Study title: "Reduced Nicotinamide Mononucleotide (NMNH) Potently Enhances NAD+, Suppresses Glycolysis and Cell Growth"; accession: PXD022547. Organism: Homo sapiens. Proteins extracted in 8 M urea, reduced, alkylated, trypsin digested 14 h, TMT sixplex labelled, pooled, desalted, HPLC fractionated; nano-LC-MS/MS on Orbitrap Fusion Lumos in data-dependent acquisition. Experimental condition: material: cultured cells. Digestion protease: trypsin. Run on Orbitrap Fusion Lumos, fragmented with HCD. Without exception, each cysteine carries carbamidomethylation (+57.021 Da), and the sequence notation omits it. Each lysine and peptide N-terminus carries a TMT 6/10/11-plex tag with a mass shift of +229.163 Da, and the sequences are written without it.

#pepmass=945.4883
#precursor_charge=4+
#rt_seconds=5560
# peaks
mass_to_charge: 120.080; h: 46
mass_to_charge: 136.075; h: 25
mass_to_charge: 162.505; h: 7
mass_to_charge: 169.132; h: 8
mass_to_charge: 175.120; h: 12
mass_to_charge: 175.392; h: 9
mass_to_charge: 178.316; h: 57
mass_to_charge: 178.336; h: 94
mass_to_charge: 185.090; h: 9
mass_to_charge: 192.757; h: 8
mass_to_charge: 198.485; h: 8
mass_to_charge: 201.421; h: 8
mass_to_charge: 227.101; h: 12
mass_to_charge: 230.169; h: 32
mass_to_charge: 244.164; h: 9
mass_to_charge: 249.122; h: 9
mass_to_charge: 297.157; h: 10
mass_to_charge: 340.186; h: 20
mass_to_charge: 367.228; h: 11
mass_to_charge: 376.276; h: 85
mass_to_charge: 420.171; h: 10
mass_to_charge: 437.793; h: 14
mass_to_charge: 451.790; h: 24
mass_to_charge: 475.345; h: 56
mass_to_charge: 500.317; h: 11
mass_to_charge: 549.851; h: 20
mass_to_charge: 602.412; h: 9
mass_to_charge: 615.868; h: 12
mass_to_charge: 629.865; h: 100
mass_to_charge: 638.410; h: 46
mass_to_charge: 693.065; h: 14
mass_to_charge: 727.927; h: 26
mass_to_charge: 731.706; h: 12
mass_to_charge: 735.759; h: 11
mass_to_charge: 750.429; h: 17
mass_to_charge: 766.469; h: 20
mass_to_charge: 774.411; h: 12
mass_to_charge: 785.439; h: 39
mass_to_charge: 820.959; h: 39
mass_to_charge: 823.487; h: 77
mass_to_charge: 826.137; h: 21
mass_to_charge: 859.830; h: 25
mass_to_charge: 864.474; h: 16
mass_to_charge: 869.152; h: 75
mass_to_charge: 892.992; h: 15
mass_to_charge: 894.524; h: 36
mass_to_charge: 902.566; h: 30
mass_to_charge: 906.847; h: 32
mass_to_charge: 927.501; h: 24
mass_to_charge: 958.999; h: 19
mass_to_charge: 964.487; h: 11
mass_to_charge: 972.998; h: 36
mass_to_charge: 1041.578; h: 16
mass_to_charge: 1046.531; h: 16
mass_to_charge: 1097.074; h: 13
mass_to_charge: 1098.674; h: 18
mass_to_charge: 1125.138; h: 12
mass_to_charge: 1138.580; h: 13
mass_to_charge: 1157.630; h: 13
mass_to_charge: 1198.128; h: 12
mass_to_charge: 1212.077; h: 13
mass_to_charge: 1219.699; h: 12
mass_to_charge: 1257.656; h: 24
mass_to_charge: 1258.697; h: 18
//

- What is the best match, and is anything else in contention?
  KDSLPVCPVDASGCFTTEVTDFAGQYVK
Confidence in the match: 99%
Close rivals: nothing close

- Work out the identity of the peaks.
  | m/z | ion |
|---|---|
| 120.08 | immonium F |
| 136.08 | immonium Y |
| 230.17 | cleaved tag |
| 249.12 | internal FT |
| 376.28 | y1 |
| 451.79 | b4(2+) |
| 475.35 | y2 |
| 500.32 | b5(2+) |
| 549.85 | b6(2+) |
| 629.87 | b7(2+) |
| 638.41 | y3 |
| 727.93 | b9(2+) |
| 766.47 | y4 |
| 785.44 | b10(2+) |
| 820.96 | b11(2+) |
| 823.49 | y5 |
| 864.47 | b12(2+) |
| 892.99 | b13(2+) |
| 894.52 | y6 |
| 902.57 | b4 |
| 964.49 | b14-17(2+) |
| 973.00 | b14(2+) |
| 1046.53 | b15(2+) |
| 1138.58 | b17-18(2+) |
| 1257.66 | y9 |

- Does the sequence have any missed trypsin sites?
  1 missed, following K1.

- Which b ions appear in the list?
  b4, b5, b6, b7, b9, b10, b11, b12, b13, b14 and b15.

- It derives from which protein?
  Isoleucine--tRNA ligase, cytoplasmic (IARS1, P41252), residues 344 to 371.